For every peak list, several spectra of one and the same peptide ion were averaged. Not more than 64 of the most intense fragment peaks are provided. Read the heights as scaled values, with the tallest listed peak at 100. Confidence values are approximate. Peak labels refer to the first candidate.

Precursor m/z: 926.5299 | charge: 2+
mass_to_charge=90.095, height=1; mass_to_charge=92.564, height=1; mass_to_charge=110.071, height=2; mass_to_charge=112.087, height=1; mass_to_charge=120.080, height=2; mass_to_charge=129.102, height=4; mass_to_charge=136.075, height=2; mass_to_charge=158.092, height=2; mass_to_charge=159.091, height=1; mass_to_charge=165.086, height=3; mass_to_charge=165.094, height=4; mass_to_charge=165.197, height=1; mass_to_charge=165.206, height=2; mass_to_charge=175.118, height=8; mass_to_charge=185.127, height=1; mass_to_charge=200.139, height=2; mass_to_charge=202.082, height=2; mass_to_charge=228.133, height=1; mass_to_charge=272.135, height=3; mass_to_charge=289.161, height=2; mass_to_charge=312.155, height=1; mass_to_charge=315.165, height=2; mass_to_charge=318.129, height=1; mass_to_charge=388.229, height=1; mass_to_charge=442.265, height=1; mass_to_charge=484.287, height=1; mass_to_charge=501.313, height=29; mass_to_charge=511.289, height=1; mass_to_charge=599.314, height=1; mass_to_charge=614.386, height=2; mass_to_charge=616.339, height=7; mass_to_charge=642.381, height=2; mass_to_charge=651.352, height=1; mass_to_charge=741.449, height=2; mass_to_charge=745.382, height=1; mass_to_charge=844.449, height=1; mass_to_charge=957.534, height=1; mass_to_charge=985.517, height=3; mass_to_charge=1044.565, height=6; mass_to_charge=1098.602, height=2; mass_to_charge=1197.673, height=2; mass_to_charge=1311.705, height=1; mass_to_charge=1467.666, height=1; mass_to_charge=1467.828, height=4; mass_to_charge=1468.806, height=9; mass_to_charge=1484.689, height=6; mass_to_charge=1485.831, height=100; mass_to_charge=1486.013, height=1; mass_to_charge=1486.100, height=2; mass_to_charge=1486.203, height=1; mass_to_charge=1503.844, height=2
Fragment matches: y1 (175.118), y2 (289.161), y3 (388.229), y4 (501.313), y5 (616.339), y6 (745.382), y7 (844.449), y8 (957.534), y9 (1044.565), y13 (1485.831), y1-NH3 (158.092), y2-NH3 (272.135), y4-NH3 (484.287), y5-NH3 (599.314), y13-NH3 (1468.806), int AK (200.139), int AKLE (442.265), imm R-NH3 (112.087)
Interpretation: VTR(+10)AKLESLVEDLVNR (confident, 99%)
Calculated monoisotopic mass: 1851.0453 Da | Cleavages seen: 10 of 15 | Species: Escherichia coli | Order not fixed by the main ion series: V1-R3, A4-E7

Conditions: The specimen is from Escherichia coli. Fragmentation | HCD.